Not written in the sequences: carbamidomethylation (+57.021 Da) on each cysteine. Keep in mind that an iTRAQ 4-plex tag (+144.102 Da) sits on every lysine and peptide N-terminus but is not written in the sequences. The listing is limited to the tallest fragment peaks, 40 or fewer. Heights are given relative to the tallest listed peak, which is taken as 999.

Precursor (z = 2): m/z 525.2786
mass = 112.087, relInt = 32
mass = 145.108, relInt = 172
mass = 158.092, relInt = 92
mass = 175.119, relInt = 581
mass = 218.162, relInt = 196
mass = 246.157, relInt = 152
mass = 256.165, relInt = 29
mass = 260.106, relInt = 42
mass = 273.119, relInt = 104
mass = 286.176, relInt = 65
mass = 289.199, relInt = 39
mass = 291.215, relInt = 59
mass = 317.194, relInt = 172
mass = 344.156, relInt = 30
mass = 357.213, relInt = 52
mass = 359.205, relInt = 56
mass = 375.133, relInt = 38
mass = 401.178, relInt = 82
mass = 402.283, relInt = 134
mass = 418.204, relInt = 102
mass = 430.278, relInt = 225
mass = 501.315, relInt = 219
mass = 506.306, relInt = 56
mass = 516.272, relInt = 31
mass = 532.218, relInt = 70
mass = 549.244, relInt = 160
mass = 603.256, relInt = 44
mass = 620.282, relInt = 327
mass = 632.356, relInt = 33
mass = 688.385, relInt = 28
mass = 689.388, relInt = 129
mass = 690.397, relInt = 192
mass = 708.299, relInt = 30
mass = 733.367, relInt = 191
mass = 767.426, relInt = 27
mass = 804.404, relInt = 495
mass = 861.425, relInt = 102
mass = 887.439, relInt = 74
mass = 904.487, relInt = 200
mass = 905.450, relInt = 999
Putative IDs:
- TALAMGADR (very strong, 99%)
PTMs: only the fixed ones; Formula: C40[13C]3H76N13[15N]O14S; Calculated monoisotopic mass: 1048.5457 Da; Bond coverage: 6 of 8; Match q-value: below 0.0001; Precursor neutral mass: 1048.543 Da; Stretches of unproven order: G6-D8
Labelled peaks: imm R-NH3 112.087, cleaved tag 145.108, y(1)-NH3 158.092, y(1) 175.119, a(1) 218.162, b(1) 246.157, internal ALA 256.165, internal AMG 260.106, y(2)-NH3 273.119, a(2) 289.199, b(2) 317.194, y(3)-NH3 344.156, internal MGAD 375.133, y(4)-NH3 401.178, a(3) 402.283, y(4) 418.204, b(3) 430.278, b(4) 501.315, parent-H2O++ 516.272, y(5)-NH3 532.218, y(5) 549.244, y(6)-NH3 603.256, y(6) 620.282, b(5) 632.356, y(7) 733.367, y(8) 804.404

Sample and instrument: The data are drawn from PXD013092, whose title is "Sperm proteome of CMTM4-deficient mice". The material is from Mus musculus. Cmtm4 knockout mice made by CRISPR-Cas9 show male infertility. Sperm proteins from pooled knockout and wild-type mice were compared by iTRAQ-labelled quantitative proteomics. Proteins were proteolysed with trypsin. Acquired on Q Exactive.